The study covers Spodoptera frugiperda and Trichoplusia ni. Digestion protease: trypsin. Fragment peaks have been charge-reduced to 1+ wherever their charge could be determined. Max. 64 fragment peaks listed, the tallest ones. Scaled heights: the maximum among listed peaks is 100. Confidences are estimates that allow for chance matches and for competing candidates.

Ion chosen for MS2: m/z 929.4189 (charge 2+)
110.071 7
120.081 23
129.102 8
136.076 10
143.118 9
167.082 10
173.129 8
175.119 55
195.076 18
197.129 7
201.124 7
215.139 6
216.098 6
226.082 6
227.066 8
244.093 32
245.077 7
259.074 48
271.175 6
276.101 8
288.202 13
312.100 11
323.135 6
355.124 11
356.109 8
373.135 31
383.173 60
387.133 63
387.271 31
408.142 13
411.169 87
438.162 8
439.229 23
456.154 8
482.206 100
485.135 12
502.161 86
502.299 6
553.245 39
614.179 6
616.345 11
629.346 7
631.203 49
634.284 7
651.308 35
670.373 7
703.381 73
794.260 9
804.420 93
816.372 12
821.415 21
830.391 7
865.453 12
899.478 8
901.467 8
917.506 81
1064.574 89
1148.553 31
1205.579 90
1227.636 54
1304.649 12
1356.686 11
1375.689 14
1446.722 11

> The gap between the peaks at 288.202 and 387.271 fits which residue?
Peak-to-peak difference 99.069; matches valine (V), residue mass 99.068.

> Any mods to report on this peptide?
Yes; cyclisation to pyroglutamate on the N-terminus and oxidation on M2.

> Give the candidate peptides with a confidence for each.
* (pyro)-QM(ox)QDEYFLTSNDVIR - 0.99

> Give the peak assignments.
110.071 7 n/a
120.081 23 immonium F
129.102 8 n/a
136.076 10 immonium Y
143.118 9 n/a
167.082 10 n/a
173.129 8 n/a
175.119 55 y1
195.076 18 b2-64
197.129 7 int(LT-18)
201.124 7 n/a
215.139 6 int(LT)
216.098 6 int(QD-28)
226.082 6 n/a
227.066 8 int(DE-18)
244.093 32 int(QD)
245.077 7 int(DE)
259.074 48 b2
271.175 6 y2-17
276.101 8 int(M(ox)Q)
288.202 13 y2
312.100 11 n/a
323.135 6 b3-64
355.124 11 int(QDE-18)
356.109 8 n/a
373.135 31 int(QDE)
383.173 60 n/a
387.133 63 b3
387.271 31 y3
408.142 13 int(DEY)
411.169 87 n/a
438.162 8 b4-64
439.229 23 n/a
456.154 8 n/a
482.206 100 n/a
485.135 12 b4-17
502.161 86 b4
502.299 6 y4
553.245 39 n/a
614.179 6 b5-17
616.345 11 y5
629.346 7 n/a
631.203 49 b5
634.284 7 n/a
651.308 35 n/a
670.373 7 n/a
703.381 73 n/a
794.260 9 b6
804.420 93 y7
816.372 12 n/a
821.415 21 n/a
830.391 7 n/a
865.453 12 n/a
899.478 8 n/a
901.467 8 n/a
917.506 81 y8
1064.574 89 y9
1148.553 31 n/a
1205.579 90 n/a
1227.636 54 y10
1304.649 12 n/a
1356.686 11 y11
1375.689 14 n/a
1446.722 11 n/a

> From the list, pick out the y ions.
y1, y2, y3, y4, y5, y7, y8, y9, y10 and y11.